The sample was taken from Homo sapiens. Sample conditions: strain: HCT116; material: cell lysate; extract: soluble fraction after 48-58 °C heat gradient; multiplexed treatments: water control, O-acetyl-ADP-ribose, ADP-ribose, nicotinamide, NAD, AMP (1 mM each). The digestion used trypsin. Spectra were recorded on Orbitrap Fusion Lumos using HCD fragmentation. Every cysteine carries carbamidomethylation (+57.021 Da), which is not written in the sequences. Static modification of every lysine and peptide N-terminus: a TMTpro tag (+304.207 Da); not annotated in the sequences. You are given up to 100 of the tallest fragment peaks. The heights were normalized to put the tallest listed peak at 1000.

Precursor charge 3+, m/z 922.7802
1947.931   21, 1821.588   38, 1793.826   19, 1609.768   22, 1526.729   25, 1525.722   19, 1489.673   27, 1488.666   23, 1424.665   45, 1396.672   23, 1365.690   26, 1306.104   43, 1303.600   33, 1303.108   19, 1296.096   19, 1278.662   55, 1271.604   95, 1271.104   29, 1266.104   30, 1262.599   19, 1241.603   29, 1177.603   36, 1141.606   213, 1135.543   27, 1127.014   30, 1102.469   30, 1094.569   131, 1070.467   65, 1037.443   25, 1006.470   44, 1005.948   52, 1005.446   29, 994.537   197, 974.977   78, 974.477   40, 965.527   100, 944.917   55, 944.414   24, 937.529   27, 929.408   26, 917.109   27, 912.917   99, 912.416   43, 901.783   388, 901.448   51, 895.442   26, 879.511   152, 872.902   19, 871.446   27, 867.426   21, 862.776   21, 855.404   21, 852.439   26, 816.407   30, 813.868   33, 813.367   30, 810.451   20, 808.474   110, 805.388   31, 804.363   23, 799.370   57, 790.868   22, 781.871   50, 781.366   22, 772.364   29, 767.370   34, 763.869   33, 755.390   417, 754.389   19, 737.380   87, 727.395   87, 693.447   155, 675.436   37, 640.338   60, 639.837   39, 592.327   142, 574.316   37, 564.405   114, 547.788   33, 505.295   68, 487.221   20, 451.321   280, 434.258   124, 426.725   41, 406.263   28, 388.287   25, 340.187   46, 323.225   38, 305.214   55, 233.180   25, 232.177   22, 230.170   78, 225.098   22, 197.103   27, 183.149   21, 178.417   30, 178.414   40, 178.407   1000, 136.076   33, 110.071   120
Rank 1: EASYPLEM(ox)CSHFDADEIK (prob. 99%)
Elemental formula: C108[13C]14H186N24[15N]4O40S2; Calculated mass: 2765.3174 Da; Error: +0.5 ppm; Bond coverage: 17 of 17; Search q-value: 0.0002; Source protein: Calcineurin subunit B type 1 (PPP3R1, P63098); Protein positions: 4-21; Observed mass: 2765.319 Da; Residues the ladder does not order: none
Ion assignments: 110.07 = H immonium, 136.08 = Y immonium, 197.10 = internal SH-CO, 225.10 = internal SH, 305.21 = intact tag, 340.19 = internal PLE, 406.26 = a1, 434.26 = b1, 451.32 = y1, 487.22 = internal PLEM(ox), 505.30 = b2, 564.41 = y2, 574.32 = b3-H2O, 592.33 = b3, 639.84 = y8++, 640.34 = y8++ isotope, 675.44 = y3-H2O, 693.45 = y3, 727.40 = a4, 737.38 = b4-H2O, 755.39 = b4, 804.36 = b11-H2O++, 808.47 = y4, 813.37 = b11++, 813.87 = b11++ isotope, 852.44 = b5, 879.51 = y5, 901.45 = p-CH4SO+++, 917.11 = p-NH3+++, 937.53 = a6, 944.41 = b13++, 965.53 = b6, 974.48 = y14-CH4SO++, 974.98 = y14-CH4SO++ isotope, 994.54 = y6, 1006.47 = y14++, 1037.44 = b15++, 1094.57 = b7, 1141.61 = y7, 1177.60 = b8-CH4SO, 1241.60 = b8, 1278.66 = y8, 1365.69 = y9, 1424.67 = b10-CH4SO, 1488.67 = b10, 1489.67 = b10 isotope, 1525.72 = y10, 1526.73 = y10 isotope